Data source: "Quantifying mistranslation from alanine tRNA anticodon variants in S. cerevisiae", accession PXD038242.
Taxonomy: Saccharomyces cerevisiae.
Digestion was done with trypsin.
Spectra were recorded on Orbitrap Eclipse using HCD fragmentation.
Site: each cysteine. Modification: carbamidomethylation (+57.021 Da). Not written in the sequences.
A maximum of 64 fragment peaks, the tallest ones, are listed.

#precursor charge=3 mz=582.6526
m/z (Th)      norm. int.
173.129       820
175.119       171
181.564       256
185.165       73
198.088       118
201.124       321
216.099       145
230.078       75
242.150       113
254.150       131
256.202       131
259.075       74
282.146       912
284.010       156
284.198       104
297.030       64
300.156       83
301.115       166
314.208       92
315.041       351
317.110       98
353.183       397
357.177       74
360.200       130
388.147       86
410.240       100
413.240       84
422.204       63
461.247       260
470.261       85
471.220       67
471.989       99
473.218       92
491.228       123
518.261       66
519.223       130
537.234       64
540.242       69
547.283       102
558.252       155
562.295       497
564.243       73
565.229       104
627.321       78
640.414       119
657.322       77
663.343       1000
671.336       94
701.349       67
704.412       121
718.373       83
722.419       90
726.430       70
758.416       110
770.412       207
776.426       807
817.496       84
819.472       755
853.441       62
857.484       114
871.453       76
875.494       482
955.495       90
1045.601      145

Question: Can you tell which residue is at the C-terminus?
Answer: Arginine (R).

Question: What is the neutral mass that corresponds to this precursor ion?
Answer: 1744.936 Da; that is (m/z − 1.00728) times 3.

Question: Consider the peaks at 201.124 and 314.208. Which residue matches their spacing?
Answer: The residue matching the gap of 113.084 is leucine or isoleucine (L/I), residue mass 113.084.

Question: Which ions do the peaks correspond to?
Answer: y6 = 663.343; a2 = 173.129; y7 = 776.426; y5 = 562.295; y8 = 875.494; b2 = 201.124; y4 = 461.247; y1 = 175.119; int. NDA = 301.115; y9 = 1045.601; y3 = 360.200; y8-18 = 857.484; int. AK[Acetyl] = 242.150; y7-18 = 758.416; int. SND = 317.110; b3 = 314.208; int. SNDA = 388.147; b8 = 871.453; int. ND = 230.078; int. DAK[Acetyl] = 357.177; int. NDAK[Acetyl] = 471.220; b7 = 701.349; b8-18 = 853.441

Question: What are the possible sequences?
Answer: SIISNDAK[Acetyl]VLTTTANR
How sure: confident

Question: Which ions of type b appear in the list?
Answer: b2, b3, b7 and b8.